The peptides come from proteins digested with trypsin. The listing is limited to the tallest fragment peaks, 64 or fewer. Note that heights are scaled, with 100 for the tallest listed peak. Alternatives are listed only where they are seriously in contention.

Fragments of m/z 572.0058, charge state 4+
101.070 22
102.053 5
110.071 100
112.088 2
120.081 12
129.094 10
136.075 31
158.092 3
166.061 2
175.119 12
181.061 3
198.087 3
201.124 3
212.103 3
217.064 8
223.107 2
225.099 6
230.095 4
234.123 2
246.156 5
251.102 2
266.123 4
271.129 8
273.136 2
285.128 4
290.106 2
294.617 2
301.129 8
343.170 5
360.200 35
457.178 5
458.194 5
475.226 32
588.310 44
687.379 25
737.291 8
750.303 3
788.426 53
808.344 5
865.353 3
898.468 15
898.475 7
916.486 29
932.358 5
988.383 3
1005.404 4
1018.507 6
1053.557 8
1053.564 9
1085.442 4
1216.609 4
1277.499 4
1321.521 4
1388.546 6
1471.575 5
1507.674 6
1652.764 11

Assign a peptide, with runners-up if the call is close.
M[Oxidation]NFSHGSYEYHQTVLDNAR [firm, 99%]

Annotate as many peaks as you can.
imm(H) at 110.071, y7 at 788.426, y5 at 588.310, y3 at 360.200, y4 at 475.226, imm(Y) at 136.075, y8 at 916.486, y6 at 687.379, imm(Q) at 101.070, y1 at 175.119, imm(F) at 120.081, y14 at 1652.764, int YH at 301.129, y8-H2O at 898.475, int SH at 225.099, b11+++ at 457.178, y3-NH3 at 343.170, y2 at 246.156, int HQ at 266.123, b9-CH4SO at 1005.404, y10 at 1216.609, int TV at 201.124, b2-CH4SO at 198.087, y1-NH3 at 158.092, int SY-CO at 223.107, int YH-CO at 273.136, int SY at 251.102, imm(R-NH3) at 112.088

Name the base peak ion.
The identity of the m/z 110.071 peak is imm(H): the immonium ion of histidine.

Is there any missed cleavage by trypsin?
No missed cleavages.

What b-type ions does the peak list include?
b11.